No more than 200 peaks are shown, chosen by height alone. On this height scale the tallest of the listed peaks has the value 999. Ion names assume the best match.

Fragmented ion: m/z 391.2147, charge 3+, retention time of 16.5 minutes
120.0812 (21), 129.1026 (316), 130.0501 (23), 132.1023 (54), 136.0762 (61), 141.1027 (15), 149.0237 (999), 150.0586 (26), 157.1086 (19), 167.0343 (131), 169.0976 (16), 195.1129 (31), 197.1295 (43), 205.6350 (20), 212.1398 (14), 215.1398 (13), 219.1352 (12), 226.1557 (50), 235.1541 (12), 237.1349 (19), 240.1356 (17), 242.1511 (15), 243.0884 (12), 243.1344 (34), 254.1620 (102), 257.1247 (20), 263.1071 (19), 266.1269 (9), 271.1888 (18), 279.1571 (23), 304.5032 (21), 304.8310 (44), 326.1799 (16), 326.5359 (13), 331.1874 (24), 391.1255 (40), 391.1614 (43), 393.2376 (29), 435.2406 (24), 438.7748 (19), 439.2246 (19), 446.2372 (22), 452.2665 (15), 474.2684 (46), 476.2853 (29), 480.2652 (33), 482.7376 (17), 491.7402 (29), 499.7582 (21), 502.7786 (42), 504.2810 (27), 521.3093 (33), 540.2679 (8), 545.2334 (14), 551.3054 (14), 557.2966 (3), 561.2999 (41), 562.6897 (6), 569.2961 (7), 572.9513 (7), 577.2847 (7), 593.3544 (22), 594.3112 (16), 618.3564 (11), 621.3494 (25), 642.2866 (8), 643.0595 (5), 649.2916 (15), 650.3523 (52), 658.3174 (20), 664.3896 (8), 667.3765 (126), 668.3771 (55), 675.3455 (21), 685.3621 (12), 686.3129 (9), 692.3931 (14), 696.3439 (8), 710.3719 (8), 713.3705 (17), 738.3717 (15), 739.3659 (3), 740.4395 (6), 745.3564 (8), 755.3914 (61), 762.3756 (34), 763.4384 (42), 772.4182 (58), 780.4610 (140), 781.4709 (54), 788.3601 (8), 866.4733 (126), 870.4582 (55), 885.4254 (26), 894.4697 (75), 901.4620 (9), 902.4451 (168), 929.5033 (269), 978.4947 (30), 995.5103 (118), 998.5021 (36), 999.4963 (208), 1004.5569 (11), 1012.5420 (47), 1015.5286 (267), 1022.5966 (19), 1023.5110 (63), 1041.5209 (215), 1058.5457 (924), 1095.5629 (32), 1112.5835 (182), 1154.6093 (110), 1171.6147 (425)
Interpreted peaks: 132.1023 y1 | 205.6350 b3²⁺ | 237.1349 b2-NH3 | 243.1344 y2-H2O | 254.1620 b2 | 393.2376 b3-NH3 | 474.2684 y4 | 480.2652 b4-NH3 | 499.7582 y9-NH3²⁺ | 561.2999 y5 | 594.3112 b5-NH3 | 658.3174 y6-NH3 | 675.3455 y6 | 738.3717 b7-NH3 | 745.3564 y7-NH3 | 755.3914 b7 | 762.3756 y7 | 894.4697 b8-NH3 | 998.5021 y9-NH3 | 1015.5286 y9 | 1023.5110 b9-NH3
Likeliest peptide: RPRSNSGREL
Chance of being right: 0.90
Other contenders: n/a
Elemental formula: C46H82N20O16; Backbone bonds with an ion: 8 of 9; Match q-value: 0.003; Source protein: WD repeat-containing protein 44 (WDR44, Q5JSH3); Stretches of unproven order: R8-E9

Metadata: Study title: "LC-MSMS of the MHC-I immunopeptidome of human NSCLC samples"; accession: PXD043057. Source organism: Homo sapiens. Experimental condition: material: lung tumor tissue; clinical group: non-small cell lung carcinoma; extract: MHC class I immunoprecipitation (W6/32), eluted peptides. These are peptides measured without any protease digest. Spectra from orbitrap.